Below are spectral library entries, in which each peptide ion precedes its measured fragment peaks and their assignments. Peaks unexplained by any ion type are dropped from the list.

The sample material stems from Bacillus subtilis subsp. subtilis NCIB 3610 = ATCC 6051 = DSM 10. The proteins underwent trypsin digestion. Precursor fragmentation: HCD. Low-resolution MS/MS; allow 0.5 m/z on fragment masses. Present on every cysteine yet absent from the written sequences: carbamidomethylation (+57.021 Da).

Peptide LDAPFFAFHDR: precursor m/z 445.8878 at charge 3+
MZ=201.11|INT=24 (a2)
MZ=229.17|INT=59 (b2)
MZ=282.16|INT=2 (b3-H2O)
MZ=290.14|INT=9 (y2)
MZ=300.12|INT=7 (b3)
MZ=323.27|INT=7 (y5^2)
MZ=346.37|INT=22 (b6^2 or y8^3)
MZ=396.88|INT=19 (y6^2)
MZ=427.17|INT=24 (y3)
MZ=428.23|INT=8 (y3 iso1)
MZ=470.39|INT=29 (y7^2)
MZ=518.84|INT=100 (y8^2)
MZ=554.32|INT=22 (y9^2)
MZ=574.19|INT=38 (y4)
MZ=575.18|INT=9 (y4 iso1)
MZ=611.88|INT=7 (y10^2)
MZ=645.19|INT=65 (y5)
MZ=646.30|INT=18 (y5 iso1)
MZ=792.28|INT=90 (y6)
MZ=793.30|INT=28 (y6 iso1)
MZ=939.45|INT=48 (y7)
MZ=940.44|INT=19 (y7 iso1)
MZ=1036.47|INT=10 (y8)
MZ=1037.49|INT=7 (y8 iso1)
Probability correct: 99%

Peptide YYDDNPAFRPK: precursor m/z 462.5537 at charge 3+
MZ=244.16|INT=24 (y2)
MZ=299.16|INT=88 (a2)
MZ=358.35|INT=75 (y6^2)
MZ=400.42|INT=24 (y3)
MZ=530.38|INT=44 (y9^2 or y4-NH3)
MZ=547.23|INT=100 (y4)
MZ=548.24|INT=29 (y4 iso1)
MZ=611.98|INT=41 (y10^2)
MZ=618.50|INT=65 (y5)
MZ=715.33|INT=100 (y6)
MZ=716.36|INT=37 (y6 iso1)
MZ=829.42|INT=8 (y7)
MZ=944.55|INT=11 (y8)
Probability correct: 99%

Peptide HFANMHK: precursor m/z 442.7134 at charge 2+
MZ=257.10|INT=59 (a2)
MZ=284.19|INT=36 (y2)
MZ=285.16|INT=56 (b2)
MZ=328.04|INT=11 (a3)
MZ=338.13|INT=13 (b3-H2O)
MZ=415.22|INT=11 (y3)
MZ=434.07|INT=100 (precursor-H2O^2)
MZ=512.16|INT=64 (y4-NH3)
MZ=513.11|INT=10 (y4-NH3 iso1)
MZ=600.18|INT=39 (y5)
MZ=601.17|INT=66 (b5)
MZ=602.15|INT=15 (b5 iso1)
MZ=738.22|INT=45 (b6)
MZ=747.28|INT=50 (y6)
MZ=748.14|INT=16 (y6 iso1)
Probability correct: 95%

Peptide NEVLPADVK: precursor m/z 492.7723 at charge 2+
MZ=216.15|INT=36 (a2)
MZ=226.17|INT=18 (b2-H2O)
MZ=244.10|INT=52 (b2)
MZ=246.19|INT=27 (y2)
MZ=265.17|INT=5 (y5^2)
MZ=315.07|INT=3 (a3)
MZ=325.14|INT=3 (b3-H2O)
MZ=326.13|INT=8 (b3-NH3)
MZ=343.15|INT=36 (b3)
MZ=361.22|INT=8 (y3)
MZ=432.29|INT=5 (y4)
MZ=511.29|INT=6 (y5-H2O)
MZ=529.23|INT=100 (y5)
MZ=530.26|INT=15 (y5 iso1)
MZ=624.27|INT=4 (b6)
MZ=642.29|INT=53 (y6)
MZ=643.29|INT=10 (y6 iso1)
MZ=741.43|INT=43 (y7)
MZ=742.46|INT=8 (y7 iso1)
Probability correct: 99%

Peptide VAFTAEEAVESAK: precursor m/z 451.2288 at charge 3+
MZ=218.14|INT=21 (y2)
MZ=288.12|INT=28 (y3-NH3)
MZ=300.12|INT=13 (b3-H2O)
MZ=305.23|INT=57 (y3)
MZ=318.05|INT=10 (b3)
MZ=401.15|INT=29 (b4-H2O or b8-H2O^2)
MZ=416.20|INT=40 (y4-H2O)
MZ=417.33|INT=9 (y4-H2O iso1)
MZ=419.09|INT=18 (b4)
MZ=434.07|INT=100 (y4)
MZ=435.24|INT=17 (y4 iso1)
MZ=472.27|INT=18 (b5-H2O)
MZ=490.15|INT=21 (b5)
MZ=533.19|INT=80 (y5)
MZ=534.23|INT=26 (y5 iso1)
MZ=604.23|INT=70 (y6)
MZ=605.32|INT=20 (y6 iso1)
MZ=619.20|INT=12 (b6)
MZ=733.25|INT=35 (y7)
MZ=734.31|INT=10 (y7 iso1)
MZ=748.23|INT=10 (b7)
MZ=862.31|INT=10 (y8)
MZ=933.45|INT=15 (y9)
Probability correct: 99%